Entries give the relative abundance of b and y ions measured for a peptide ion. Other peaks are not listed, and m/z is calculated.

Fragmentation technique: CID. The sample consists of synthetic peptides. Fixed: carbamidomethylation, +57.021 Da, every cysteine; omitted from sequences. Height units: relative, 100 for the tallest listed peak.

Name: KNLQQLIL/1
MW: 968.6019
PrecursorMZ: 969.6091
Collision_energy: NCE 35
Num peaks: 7
356.229 4 b3
484.288 4 b4
612.346 5 b5
614.387 3 y5
725.430 33 b6
727.471 5 y6
838.515 100 b7

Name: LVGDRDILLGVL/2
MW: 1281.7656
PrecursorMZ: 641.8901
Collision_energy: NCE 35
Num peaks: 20
231.170 1 y2
270.181 1 b3
288.192 4 y3
401.276 4 y4
449.790 2 y8++
498.298 4 b9++
514.360 4 y5
526.809 23 b10++
535.814 1 y10++
541.309 2 b5
576.343 100 b11++
585.348 3 y11++
627.444 3 y6
656.336 1 b6
769.420 7 b7
882.504 13 b8
995.588 22 b9
1052.610 13 b10
1070.620 3 y10
1151.678 2 b11

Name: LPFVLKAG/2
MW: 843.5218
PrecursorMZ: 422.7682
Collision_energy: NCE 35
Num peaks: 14
147.076 2 y2
211.144 8 b2
275.171 3 y3
317.700 10 y6++
358.213 4 b3
366.226 100 y7++
385.252 2 b7++
388.255 14 y4
457.281 4 b4
487.324 11 y5
570.365 2 b5
634.392 29 y6
698.460 3 b6
731.445 7 y7

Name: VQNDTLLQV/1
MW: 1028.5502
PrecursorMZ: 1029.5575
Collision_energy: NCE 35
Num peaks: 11
342.177 1 b3
457.204 9 b4
472.313 2 y4
558.252 8 b5
573.361 4 y5
671.336 44 b6
688.388 2 y6
784.420 87 b7
802.430 11 y7
912.479 100 b8
930.489 3 y8